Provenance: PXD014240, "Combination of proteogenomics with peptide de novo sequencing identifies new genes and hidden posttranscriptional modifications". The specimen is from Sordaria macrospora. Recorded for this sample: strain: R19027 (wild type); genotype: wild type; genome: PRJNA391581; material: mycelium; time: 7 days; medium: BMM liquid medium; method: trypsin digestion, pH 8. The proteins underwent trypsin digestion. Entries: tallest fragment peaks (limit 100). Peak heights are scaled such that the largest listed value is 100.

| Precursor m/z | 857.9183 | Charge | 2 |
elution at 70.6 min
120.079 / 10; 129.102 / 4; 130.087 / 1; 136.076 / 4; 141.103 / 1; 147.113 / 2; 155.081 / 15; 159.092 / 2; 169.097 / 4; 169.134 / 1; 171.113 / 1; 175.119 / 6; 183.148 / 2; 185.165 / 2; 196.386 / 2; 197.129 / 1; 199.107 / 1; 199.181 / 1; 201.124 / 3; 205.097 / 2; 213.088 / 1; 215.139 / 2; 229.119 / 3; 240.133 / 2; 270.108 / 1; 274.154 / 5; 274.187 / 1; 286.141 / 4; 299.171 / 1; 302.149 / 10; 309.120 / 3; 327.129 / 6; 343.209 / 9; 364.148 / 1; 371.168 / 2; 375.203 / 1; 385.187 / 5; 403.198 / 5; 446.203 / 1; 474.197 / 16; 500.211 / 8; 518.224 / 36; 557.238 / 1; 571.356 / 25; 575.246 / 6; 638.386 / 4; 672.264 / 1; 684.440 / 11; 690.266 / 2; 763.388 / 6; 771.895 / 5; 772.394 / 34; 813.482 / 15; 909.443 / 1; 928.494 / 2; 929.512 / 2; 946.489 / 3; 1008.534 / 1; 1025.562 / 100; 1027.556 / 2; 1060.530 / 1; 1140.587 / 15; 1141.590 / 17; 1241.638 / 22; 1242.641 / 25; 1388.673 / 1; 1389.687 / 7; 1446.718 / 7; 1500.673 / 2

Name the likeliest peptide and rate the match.
1. GDPGFTDPDELPSLVR, 99%

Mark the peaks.
  120.079 imm(F)
  155.081 int(PG)
  175.119 y1+
  201.124 int(SL)
  205.097 int(GF)
  213.088 int(DP)
  270.108 b3+
  274.187 y2+
  302.149 int(PGF)
  309.120 b4-H2O+
  327.129 b4+
  364.148 int(FTD)
  403.198 int(PGFT)
  446.203 a5+
  474.197 b5+
  518.224 int(PGFTD)
  557.238 b6-H2O+
  571.356 y5+
  575.246 b6+
  672.264 b7-H2O+
  684.440 y6+
  690.266 b7+
  771.895 y14++
  813.482 y7+
  1008.534 y9-NH3+
  1025.562 y9+
  1140.587 y10+
  1141.590 y10+ isotope
  1241.638 y11+
  1242.641 y11+ isotope